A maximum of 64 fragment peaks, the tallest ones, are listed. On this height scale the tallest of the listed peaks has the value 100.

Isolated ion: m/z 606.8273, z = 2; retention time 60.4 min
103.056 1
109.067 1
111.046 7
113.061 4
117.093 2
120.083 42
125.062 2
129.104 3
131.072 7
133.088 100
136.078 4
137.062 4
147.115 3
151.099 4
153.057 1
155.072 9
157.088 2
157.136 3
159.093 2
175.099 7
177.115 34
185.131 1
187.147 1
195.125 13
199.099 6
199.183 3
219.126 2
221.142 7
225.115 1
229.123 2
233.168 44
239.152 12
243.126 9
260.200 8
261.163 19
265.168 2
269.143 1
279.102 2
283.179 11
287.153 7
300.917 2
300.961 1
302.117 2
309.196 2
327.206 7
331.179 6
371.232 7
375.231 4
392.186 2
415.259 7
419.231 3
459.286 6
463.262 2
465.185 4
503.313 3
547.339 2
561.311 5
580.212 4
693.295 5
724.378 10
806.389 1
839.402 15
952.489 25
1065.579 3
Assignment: FLIDYWDLK
Probability correct: 99%
Molecular formula: C61H85N11O15
Calculated monoisotopic mass: 1211.6227 Da
Precursor error: +14.3 ppm
Matched intensity: 38%
Backbone bonds with an ion: 8 of 8
Protein's organism: Carnobacterium divergens
Residues whose order the peaks leave open: none
Peaks accounted for:
a2: 233.17
F immonium: 120.08
y7: 952.49
b2: 261.16
y6: 839.40
y5: 724.38
y2: 260.20
y4: 561.31
y3: 375.23
int(DYWD): 580.21
int(DYW): 465.19
Y immonium: 136.08
y1: 147.12
y8: 1065.58
y1-H2O: 129.10
W immonium: 159.09
int(IDY): 392.19

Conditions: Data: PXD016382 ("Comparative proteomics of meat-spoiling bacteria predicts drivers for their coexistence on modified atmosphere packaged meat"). Experimental condition: material: bacterial cells; medium: meat simulation medium; time: exponential growth phase. Enzyme: trypsin. How were the spectra acquired? On Q Exactive HF-X, using HCD.